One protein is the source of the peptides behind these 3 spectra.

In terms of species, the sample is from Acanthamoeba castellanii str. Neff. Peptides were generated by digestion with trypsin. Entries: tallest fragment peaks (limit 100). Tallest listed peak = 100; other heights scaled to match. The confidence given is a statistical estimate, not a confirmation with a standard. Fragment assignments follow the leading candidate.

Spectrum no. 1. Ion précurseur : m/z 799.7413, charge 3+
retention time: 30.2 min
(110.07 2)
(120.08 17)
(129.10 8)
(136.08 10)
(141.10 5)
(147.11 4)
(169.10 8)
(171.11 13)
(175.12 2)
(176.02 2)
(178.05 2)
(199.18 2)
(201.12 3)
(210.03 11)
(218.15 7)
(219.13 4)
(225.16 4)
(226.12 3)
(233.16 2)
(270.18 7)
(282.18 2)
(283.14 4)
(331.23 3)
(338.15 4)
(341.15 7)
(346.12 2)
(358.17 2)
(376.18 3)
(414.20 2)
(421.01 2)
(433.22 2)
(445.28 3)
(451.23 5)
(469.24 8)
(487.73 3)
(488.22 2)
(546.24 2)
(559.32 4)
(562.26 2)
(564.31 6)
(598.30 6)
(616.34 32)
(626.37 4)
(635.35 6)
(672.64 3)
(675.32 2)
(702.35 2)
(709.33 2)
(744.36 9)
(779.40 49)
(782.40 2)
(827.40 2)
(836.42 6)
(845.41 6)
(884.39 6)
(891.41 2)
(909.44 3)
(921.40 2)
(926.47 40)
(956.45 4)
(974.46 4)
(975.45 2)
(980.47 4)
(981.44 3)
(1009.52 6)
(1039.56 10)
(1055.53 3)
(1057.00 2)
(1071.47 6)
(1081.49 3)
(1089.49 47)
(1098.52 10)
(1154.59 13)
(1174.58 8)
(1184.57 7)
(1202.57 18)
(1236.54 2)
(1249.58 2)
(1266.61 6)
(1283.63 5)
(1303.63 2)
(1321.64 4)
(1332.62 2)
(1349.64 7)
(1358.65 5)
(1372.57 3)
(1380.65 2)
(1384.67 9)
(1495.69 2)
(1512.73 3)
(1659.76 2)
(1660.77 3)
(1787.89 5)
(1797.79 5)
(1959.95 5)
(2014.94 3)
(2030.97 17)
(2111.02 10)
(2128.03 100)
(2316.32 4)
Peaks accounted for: immonium F (120.08), y(1)-H2O (129.10), immonium Y (136.08), internal PA-CO (141.10), y(1) (147.11), internal PA (169.10), b(2) (171.11), y(2)-NH3 (201.12), y(2) (218.15), internal PAG (226.12), b(3) (270.18), y(3) (331.23), internal PAGD (341.15), internal TED (346.12), internal DLF (376.18), y(4) (445.28), internal PAGDK (469.24), y(5) (559.32), y(6) (616.34), y(7) (779.40), y(8)-NH3 (909.44), y(8) (926.47), y(17)++ (980.47), y(9) (1039.56), y(19)-H2O++ (1055.53), y(10) (1154.59), y(11)-NH3 (1266.61), y(11) (1283.63), b(13) (1358.65), y(12) (1384.67), y(13)-NH3 (1495.69), y(13) (1512.73), y(15) (1787.89), y(17) (1959.95), y(18) (2030.97), y(19)-NH3 (2111.02), y(19) (2128.03)
Assignment: LGVPAGDKFQTEDLFYGNNIAK
Probability correct: 99%

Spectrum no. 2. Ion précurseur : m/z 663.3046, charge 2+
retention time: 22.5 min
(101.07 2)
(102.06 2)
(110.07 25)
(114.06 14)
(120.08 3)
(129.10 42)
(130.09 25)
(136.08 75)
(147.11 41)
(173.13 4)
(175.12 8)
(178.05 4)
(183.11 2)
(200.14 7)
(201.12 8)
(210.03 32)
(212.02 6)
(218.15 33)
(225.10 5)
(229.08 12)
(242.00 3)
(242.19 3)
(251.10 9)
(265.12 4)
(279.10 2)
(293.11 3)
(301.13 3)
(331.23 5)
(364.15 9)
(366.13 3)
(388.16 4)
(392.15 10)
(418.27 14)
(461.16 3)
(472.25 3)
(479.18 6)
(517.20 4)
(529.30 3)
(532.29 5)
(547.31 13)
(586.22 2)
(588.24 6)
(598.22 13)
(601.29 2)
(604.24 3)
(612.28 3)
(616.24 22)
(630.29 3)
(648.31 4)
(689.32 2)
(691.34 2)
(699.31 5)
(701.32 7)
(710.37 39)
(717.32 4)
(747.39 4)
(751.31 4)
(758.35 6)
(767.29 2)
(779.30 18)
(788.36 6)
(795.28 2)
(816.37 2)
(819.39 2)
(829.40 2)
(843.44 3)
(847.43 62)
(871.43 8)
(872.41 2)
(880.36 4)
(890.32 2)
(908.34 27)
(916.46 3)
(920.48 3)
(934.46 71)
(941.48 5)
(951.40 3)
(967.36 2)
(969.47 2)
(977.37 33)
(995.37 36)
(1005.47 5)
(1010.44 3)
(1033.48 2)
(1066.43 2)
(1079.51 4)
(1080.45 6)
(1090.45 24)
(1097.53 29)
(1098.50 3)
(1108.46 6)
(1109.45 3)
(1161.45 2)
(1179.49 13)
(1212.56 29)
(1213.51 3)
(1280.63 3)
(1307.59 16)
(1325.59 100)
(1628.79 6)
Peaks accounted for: immonium E (102.06), immonium H (110.07), b(1) (114.06), y(1)-H2O (129.10), y(1)-NH3 (130.09), immonium Y (136.08), y(1) (147.11), y(2)-H2O (200.14), y(2)-NH3 (201.12), y(2) (218.15), internal SH (225.10), b(2) (229.08), internal YS (251.10), internal YE-CO (265.12), internal DY (279.10), internal YE (293.11), internal HY (301.13), y(3) (331.23), a(3) (364.15), internal DYS (366.13), internal YSH (388.16), b(3) (392.15), y(4) (418.27), b(4)-H2O (461.16), b(4) (479.18), internal SHYE (517.20), y(5)-H2O (529.30), y(5) (547.31), a(5) (588.24), b(5)-H2O (598.22), b(5) (616.24), y(6) (710.37), a(6) (751.31), b(6) (779.30), y(7) (847.43), b(7) (908.34), y(8)-H2O (916.46), y(8) (934.46), b(8)-H2O (977.37), b(8) (995.37), y(9)-H2O (1079.51), b(9)-H2O (1090.45), y(9) (1097.53), b(9) (1108.46), b(10) (1179.49), y(10) (1212.56)
Assignment: (+42.01)-ADYSHYESLAK
Probability correct: 99%

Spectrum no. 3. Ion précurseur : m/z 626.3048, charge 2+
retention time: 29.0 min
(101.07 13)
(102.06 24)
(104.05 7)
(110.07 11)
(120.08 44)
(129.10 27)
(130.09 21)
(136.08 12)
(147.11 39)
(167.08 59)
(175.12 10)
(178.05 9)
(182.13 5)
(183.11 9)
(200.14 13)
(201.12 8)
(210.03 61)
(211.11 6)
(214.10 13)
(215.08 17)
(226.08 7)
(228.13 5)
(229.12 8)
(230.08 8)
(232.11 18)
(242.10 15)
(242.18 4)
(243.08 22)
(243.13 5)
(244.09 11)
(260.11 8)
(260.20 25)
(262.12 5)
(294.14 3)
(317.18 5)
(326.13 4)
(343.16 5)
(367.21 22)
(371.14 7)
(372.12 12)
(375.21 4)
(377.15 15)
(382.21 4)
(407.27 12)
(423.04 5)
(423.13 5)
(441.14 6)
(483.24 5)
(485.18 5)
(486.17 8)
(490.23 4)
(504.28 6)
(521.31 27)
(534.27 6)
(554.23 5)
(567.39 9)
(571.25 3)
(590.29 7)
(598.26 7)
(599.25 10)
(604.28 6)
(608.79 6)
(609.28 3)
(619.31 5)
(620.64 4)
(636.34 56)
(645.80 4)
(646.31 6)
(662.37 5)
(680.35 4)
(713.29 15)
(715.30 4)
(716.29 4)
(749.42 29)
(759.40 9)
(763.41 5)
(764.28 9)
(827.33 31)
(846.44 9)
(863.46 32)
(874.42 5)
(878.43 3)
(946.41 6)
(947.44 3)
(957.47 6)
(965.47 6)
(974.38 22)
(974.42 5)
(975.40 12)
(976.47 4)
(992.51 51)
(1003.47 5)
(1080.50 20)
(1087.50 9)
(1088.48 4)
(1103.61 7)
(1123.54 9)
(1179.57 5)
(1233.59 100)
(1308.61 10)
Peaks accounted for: a(1) (101.07), immonium E (102.06), immonium M (104.05), immonium F (120.08), y(1)-H2O (129.10), y(1)-NH3 (130.09), y(1) (147.11), internal NI-CO (200.14), internal ID-CO (201.12), internal EN-H2O (226.08), internal NI (228.13), internal ID (229.12), internal DN (230.08), a(2) (232.11), b(2)-H2O (242.10), y(2)-H2O (242.18), b(2)-NH3 (243.08), internal EN (244.09), b(2) (260.11), y(2) (260.20), internal NF (262.12), internal NID (343.16), b(3)-H2O (371.14), b(3)-NH3 (372.12), internal DNF (377.15), y(3) (407.27), b(4)-H2O (485.18), b(4)-NH3 (486.17), internal IDNF (490.23), y(4)-NH3 (504.28), y(4) (521.31), b(5)-H2O (598.26), b(5)-NH3 (599.25), y(5)-NH3 (619.31), y(5) (636.34), b(6)-H2O (713.29), y(6) (749.42), b(7)-H2O (827.33), y(7)-NH3 (846.44), y(7) (863.46), y(8) (992.51), b(9)-H2O (1087.50), b(9)-NH3 (1088.48), y(9) (1123.54)
Assignment: QMENIDNFLK
Probability correct: 99%

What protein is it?
Calponin domain containing protein (ACA1_109720, L8HKT1).

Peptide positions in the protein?
ADYSHYESLAK (2-12), QMENIDNFLK (60-69), LGVPAGDKFQTEDLFYGNNIAK (74-95).

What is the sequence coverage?
covered=43; length=450 residues; coverage=10%